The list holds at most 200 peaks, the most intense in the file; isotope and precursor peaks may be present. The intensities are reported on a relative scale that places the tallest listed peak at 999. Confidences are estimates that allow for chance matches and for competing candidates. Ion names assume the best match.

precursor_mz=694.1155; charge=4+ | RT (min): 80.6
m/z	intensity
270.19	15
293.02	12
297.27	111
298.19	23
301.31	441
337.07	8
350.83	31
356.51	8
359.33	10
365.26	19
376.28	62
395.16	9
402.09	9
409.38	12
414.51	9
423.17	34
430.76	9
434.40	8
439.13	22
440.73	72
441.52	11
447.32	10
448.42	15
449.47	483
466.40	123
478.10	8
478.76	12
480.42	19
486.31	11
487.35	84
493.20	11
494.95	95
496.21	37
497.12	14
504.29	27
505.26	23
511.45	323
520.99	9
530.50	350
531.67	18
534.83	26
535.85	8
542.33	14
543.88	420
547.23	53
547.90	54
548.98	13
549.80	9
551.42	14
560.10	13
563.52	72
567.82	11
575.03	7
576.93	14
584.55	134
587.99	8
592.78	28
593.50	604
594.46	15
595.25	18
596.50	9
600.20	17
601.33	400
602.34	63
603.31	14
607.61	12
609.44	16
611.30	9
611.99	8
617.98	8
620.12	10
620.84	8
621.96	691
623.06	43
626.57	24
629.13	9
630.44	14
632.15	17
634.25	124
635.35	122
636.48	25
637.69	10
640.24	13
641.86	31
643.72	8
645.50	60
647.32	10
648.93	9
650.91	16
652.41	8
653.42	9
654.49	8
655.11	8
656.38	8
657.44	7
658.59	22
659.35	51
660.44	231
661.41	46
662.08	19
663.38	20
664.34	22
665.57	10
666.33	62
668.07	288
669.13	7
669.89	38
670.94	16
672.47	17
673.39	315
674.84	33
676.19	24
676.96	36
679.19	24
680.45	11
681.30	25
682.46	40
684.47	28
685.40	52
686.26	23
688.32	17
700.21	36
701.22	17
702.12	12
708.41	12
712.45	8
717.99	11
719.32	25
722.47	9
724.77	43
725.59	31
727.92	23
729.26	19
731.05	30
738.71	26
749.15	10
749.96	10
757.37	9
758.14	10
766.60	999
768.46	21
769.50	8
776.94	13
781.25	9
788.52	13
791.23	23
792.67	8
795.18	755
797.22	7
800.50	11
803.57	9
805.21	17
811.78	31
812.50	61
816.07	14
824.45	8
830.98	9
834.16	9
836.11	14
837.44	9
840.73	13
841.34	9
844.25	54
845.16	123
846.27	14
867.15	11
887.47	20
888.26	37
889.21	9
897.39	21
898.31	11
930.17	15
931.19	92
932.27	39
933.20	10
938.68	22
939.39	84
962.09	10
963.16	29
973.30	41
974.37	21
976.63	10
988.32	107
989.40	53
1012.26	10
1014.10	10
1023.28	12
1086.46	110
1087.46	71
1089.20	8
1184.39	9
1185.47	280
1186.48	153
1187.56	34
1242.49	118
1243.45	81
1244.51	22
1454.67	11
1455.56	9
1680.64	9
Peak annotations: 301.31 [y3²⁺ or b4²⁺]; 376.28 [y1]; 449.47 [y6²⁺]; 504.29 [y2]; 543.88 [b8²⁺]; 547.23 [y8²⁺]; 601.33 [y3]; 602.34 [y3+i]; 621.96 [b10²⁺]; 660.44 [y10²⁺]; 727.92 [b12²⁺]; 766.60 [y12²⁺]; 795.18 [y13²⁺]; 897.39 [y6]; 898.31 [y6+i]; 939.39 [b16²⁺]; 973.30 [b7]; 974.37 [b7+i]; 1086.46 [b8]; 1087.46 [b8+i]; 1185.47 [b9]; 1186.48 [b9+i]; 1242.49 [b10]; 1243.45 [b10+i]
Best candidate: [+229.1629]-EQGGNEELVGPDPEPVPAQPQK[+229.1629] - very strong
Modifications: a TMT 6/10/11-plex tag on the N-terminus and a TMT 6/10/11-plex tag on K22 | Precursor mass error: -0.2 ppm | Bond coverage: 10 of 21 | Neutral mass: 2772.433 Da

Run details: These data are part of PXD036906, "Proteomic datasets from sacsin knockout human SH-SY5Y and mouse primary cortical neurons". The analysed material came from Mus musculus. Digest: trypsin. Fragment ions were generated by CID. Low-resolution MS/MS; allow 0.5 m/z on fragment masses.